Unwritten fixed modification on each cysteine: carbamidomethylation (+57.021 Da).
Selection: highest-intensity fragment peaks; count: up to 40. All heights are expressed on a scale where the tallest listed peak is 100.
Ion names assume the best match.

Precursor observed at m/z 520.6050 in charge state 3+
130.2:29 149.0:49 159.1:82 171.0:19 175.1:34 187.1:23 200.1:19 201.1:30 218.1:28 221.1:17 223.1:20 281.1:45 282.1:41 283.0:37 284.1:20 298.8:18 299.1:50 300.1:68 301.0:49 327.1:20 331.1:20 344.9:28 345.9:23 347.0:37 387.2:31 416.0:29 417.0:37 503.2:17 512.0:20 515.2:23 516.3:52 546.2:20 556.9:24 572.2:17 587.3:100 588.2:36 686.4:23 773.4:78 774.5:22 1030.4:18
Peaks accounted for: 175.1 y1; 387.2 y3; 516.3 y4; 587.3 y5; 686.4 y6; 773.4 y7; 1030.4 y9; 218.1 b2; 331.1 b3; 200.1 b2-H2O; 159.1 imm(W); 588.2 y5 iso1; 774.5 y7 iso1
ID: GCIAQAWSVAEVLR - 99%
Mods: only the fixed ones; Chemical formula: C68H110N20O20S; Calculated mass: 1558.7926 Da; Precursor error: +0.4 ppm; Bonds covered: 9 of 13; From protein: Glycogen debranching enzyme, putative (Tery_2589, Q111N8); Residues: 690-703; Taxon: Trichodesmium erythraeum

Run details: Organism(s): Trichodesmium erythraeum IMS101. Conditions of this sample: strain: IMS101. enzyme=trypsin. These spectra were measured on Orbitrap Fusion. MS2 resolution: low (0.5 m/z tolerance).